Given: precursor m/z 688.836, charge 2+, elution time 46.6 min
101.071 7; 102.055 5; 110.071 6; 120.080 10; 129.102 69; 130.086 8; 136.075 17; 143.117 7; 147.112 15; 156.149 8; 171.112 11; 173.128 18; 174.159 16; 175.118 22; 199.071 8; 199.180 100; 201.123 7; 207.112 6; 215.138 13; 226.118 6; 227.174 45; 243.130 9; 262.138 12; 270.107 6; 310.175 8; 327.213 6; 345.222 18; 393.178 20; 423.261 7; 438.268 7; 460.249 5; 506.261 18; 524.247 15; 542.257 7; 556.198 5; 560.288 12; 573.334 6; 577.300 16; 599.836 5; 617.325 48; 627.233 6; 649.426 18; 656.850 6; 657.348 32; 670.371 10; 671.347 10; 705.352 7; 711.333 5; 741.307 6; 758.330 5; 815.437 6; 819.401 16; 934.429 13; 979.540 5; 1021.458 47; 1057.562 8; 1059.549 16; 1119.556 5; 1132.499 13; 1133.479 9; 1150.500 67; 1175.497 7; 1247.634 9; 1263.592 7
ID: LLESDNQALMDK
Assignment confidence: very strong, 99%
Modifications: none | Molecular formula: C57H97N15O22S | Share of listed intensity explained: 51% | Cleavages seen: 11 of 11 | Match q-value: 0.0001 | Protein: Lipid-A-disaccharide synthase (lpxB, Q9KPW5) | Residues: 342-353 | Protein's organism: Vibrio cholerae | Order not shown by the fragments: none
Peak identities: y1 at 147.112; y2 at 262.138; y3 at 393.178; y4 at 506.261; y5 at 577.300; y6 at 705.352; y7 at 819.401; y8 at 934.429; y9 at 1021.458; y10 at 1150.500; y11 at 1263.592; b2 at 227.174; y1-H2O at 129.102; y1-NH3 at 130.086; y10-H2O at 1132.499; y10-NH3 at 1133.479; a2 at 199.180; Q immonium at 101.071; E immonium at 102.055

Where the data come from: The sample was obtained from Vibrio cholerae O1 biovar El Tor str. N16961. Sample details: material: cell lysate immunoprecipitate; genotype: wild type with SPA-tagged vcdP over-expression plasmid; treatment: anti-FLAG pull-down; medium: LB; time: mid-log phase. Enzyme used for proteolysis: trypsin. Instrument: Q Exactive Plus; fragmentation: HCD.